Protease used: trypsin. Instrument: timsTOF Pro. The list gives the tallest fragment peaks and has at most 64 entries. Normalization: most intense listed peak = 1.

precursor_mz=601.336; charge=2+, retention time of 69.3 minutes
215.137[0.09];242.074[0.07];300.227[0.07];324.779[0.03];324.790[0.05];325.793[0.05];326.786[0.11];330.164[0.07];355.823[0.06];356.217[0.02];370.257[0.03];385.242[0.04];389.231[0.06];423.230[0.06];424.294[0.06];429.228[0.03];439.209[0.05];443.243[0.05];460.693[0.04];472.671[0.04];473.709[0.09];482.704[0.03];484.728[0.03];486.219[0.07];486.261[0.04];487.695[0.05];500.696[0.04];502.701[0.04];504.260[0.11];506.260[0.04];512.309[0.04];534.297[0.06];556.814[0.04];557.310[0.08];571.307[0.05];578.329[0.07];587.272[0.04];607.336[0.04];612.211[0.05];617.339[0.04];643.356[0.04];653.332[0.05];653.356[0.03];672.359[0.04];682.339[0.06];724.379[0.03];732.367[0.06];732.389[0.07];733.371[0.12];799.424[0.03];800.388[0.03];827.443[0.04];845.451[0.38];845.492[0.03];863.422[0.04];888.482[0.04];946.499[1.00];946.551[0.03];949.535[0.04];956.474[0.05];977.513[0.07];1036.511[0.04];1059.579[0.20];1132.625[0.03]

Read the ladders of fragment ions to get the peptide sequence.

The precursor appears at m/z 601.336 with charge 2+; its neutral mass is 1200.657 Da.

y fragments, read from the C-terminus, starting with one water and one proton (19.018):
y 389.231: +370.213 = an open gap
y 504.260: +115.029 = D
y 617.339: +113.079 = L/I
y 732.367: +115.028 = D
y 845.451: +113.084 = L/I
y 946.499: +101.048 = T
y 1059.579: +113.080 = L/I
From the last y ion to the intact peptide (MH+): 142.09 = a gap consistent with A + A

Sequence with mass gaps: (142.09 Da)LTLDLD(370.213 Da). Mass does not tell L from I, so L stands for either.

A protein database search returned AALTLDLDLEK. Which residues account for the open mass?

AA accounts for the 142.09 gap (calc. 142.074).
LEK accounts for the 370.213 gap (calc. 370.222).
Calculated mass 1200.660 Da; observed 1200.657 Da.

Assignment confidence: very high
Fragment annotation: int. LT = 215.137, int. TLD = 330.164, y3 = 389.231, y7²⁺ = 423.230, int. LTLD = 443.243, y4 = 504.260, y10-H2O²⁺ = 556.814, y5 = 617.339, y6 = 732.367, y7-H2O = 827.443, y7 = 845.451, y8 = 946.499, y9 = 1059.579